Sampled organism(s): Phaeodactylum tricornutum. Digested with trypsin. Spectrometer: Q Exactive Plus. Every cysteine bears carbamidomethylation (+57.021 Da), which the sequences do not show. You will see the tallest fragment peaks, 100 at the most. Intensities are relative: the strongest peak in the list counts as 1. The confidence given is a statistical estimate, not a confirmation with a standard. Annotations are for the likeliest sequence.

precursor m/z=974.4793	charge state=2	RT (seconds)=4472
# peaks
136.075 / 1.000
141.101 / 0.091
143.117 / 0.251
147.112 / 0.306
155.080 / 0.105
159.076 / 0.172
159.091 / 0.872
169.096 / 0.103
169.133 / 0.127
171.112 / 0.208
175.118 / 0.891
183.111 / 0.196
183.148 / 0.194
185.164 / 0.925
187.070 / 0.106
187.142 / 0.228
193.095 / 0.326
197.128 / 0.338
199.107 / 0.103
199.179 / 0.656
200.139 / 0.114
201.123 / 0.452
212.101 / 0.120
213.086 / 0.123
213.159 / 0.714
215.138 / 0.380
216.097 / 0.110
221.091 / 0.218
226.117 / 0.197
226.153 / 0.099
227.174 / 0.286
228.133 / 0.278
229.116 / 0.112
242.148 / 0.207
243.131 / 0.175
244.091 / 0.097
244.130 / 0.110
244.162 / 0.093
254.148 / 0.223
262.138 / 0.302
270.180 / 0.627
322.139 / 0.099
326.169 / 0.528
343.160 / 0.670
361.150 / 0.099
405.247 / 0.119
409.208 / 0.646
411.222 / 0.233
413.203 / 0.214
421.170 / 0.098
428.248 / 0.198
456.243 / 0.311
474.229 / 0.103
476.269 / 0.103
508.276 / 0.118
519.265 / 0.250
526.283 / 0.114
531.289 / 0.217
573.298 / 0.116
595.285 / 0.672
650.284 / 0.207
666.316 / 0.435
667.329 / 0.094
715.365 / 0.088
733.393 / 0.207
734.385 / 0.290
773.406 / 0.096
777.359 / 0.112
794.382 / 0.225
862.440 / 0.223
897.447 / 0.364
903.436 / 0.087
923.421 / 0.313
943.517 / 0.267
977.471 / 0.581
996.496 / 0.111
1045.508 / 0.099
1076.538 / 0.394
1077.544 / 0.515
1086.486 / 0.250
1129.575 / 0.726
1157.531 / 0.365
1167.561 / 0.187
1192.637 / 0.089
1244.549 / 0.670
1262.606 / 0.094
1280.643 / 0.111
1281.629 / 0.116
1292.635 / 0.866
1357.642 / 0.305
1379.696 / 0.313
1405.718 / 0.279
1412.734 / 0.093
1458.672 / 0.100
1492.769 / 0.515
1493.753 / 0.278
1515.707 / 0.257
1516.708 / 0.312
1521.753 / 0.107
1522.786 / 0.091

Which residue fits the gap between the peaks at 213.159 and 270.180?
The peaks are 57.021 apart, matching glycine (G) with residue mass 57.021.

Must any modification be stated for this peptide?
No modifications to list.

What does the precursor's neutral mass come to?
1946.944 Da, calculated as (m/z − 1.00728) × 2.

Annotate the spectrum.
y1 147.112 | y2 262.138 | y3 409.208 | y4 595.285 | y5 666.316 | y6 794.382 | y7 923.421 | y8 1086.486 | y9 1157.531 | y10 1244.549 | y11 1357.642 | y12 1458.672 | y13 1515.707 | b2 213.159 | b3 270.180 | y2-H2O 244.130 | y6-NH3 777.359 | b6-H2O 573.298 | b8-H2O 773.406 | a2 185.164 | internal-YGT 322.139 | internal-YEQ 421.170 | Imm-Y 136.075 | Imm-W 159.091 | y13 M+1 1516.708

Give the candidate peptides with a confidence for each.
VLGYGTLSAYEQAWFDK (prob. 0.99)